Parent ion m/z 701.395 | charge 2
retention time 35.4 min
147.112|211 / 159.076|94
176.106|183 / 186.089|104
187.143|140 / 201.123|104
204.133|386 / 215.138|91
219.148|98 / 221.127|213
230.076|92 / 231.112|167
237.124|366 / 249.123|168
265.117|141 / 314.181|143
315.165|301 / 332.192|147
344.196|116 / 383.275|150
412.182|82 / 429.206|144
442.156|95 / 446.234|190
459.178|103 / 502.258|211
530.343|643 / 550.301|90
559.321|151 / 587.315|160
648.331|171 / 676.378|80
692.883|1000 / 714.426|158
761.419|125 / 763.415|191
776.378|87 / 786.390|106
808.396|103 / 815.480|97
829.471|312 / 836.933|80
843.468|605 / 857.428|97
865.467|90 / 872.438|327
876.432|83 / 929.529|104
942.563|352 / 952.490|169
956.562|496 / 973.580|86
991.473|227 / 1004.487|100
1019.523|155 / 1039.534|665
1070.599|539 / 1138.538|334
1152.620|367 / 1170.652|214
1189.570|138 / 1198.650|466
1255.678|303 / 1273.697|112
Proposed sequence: RLLFPSELNQGK
Est. probability: 0.99
PTMs: none; Calculated mass: 1400.7776 Da; Matched intensity: 48%; Measured neutral mass: 1400.775 Da; Order taken from the database: R1-L3, P5-S6
What each peak is: {"692.88": "prec-NH3 2+", "530.34": "b4", "843.47": "b7", "1070.60": "b9", "956.56": "b8", "1198.65": "b10", "204.13": "y2", "872.44": "y8", "1255.68": "b11", "315.17": "y3-NH3", "1170.65": "a10", "147.11": "y1", "446.23": "y4", "714.43": "b6", "559.32": "y5", "383.28": "b3", "332.19": "y3", "429.21": "y4-NH3", "314.18": "y3-H2O", "815.48": "a7"}

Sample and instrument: The sample comes from Arabidopsis thaliana. Experimental condition: material: cell suspension culture; extract: GSrhino affinity purification, on-bead digest. Enzymatic digestion was performed using trypsin. MS/MS acquired on Q Exactive.